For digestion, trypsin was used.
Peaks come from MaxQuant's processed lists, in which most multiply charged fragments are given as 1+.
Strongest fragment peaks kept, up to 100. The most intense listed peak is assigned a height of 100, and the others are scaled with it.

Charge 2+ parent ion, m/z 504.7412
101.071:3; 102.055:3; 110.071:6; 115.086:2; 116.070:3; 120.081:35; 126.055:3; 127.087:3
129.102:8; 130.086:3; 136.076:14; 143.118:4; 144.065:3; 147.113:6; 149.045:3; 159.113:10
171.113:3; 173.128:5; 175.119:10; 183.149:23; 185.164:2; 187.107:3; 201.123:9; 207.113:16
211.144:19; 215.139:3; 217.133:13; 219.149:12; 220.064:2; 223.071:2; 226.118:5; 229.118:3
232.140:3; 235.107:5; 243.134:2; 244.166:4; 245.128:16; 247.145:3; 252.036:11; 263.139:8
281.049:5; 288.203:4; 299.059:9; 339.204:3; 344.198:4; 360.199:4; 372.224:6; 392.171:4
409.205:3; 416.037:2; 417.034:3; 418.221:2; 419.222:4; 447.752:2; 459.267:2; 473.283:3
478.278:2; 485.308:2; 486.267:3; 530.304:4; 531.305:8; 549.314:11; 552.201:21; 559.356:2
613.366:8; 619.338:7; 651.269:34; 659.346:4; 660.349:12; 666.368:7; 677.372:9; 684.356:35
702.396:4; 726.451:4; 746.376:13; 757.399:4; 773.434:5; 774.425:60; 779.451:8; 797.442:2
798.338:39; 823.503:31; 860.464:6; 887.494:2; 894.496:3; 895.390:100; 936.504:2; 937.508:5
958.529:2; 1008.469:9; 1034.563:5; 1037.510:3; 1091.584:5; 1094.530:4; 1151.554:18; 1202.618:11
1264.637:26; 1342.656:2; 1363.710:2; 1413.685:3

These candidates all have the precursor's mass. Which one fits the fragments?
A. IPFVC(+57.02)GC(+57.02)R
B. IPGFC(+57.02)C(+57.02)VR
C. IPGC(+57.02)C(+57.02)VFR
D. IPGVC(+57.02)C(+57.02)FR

The answer is A. b and y ions matched: 7 for A, 4 for B, 4 for C and 4 for D.

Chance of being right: 0.99
Fragment annotation: 895.390 is y7+ | 798.338 is y6+ | 120.081 is immonium F | 651.269 is y5+ | 183.149 is a2+ | 552.201 is y4+ | 211.144 is b2+ | 175.119 is y1+ | 1008.469 is parent+ | 392.171 is y3+ | 344.198 is internal PFV